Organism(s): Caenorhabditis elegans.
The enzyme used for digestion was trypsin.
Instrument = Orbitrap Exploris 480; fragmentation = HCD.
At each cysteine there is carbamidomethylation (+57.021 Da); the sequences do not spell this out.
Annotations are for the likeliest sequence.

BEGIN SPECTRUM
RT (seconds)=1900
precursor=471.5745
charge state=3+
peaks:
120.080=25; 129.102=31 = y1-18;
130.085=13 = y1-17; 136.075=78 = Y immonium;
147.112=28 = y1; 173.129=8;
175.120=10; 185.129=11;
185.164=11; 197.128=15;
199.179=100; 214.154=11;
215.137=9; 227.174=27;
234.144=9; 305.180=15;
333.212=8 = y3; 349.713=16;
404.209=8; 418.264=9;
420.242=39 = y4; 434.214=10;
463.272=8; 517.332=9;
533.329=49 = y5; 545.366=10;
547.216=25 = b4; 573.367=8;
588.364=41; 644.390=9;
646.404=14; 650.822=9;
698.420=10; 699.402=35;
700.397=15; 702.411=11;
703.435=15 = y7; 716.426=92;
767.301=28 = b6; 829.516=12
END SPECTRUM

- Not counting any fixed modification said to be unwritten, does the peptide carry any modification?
  No, none to report.

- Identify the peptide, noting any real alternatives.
  KEECYGLLSSVK
Est. probability: 99%